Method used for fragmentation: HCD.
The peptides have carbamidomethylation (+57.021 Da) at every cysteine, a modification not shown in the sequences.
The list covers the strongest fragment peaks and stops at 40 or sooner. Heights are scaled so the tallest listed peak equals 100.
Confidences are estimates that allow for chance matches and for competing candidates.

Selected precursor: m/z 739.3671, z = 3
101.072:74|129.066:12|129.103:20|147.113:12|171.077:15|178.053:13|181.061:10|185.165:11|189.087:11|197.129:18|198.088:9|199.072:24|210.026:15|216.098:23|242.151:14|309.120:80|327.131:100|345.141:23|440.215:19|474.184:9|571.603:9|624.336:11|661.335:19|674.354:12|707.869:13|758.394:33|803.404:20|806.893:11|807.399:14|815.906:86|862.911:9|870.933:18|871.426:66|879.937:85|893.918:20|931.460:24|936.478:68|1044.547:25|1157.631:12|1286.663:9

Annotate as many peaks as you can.
* 101.072 = immonium Q
* 129.103 = y1-H2O
* 147.113 = y1
* 189.087 = a2
* 198.088 = SQ-H2O internal
* 199.072 = b2-H2O
* 216.098 = SQ internal
* 242.151 = QL internal
* 327.131 = b3-H2O
* 345.141 = b3
* 440.215 = b4-H2O
* 474.184 = DTQE internal
* 674.354 = y5
* 707.869 = y11++
* 758.394 = y12++
* 803.404 = y6
* 807.399 = y13-NH3++
* 815.906 = y13++
* 870.933 = y14-H2O++
* 871.426 = y14-NH3++
* 879.937 = y14++
* 931.460 = y7
* 936.478 = y15++
* 1044.547 = y8
* 1157.631 = y9
* 1286.663 = y10

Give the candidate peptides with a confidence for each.
ESQLQDTQELLQEENRQK (prob. 99%)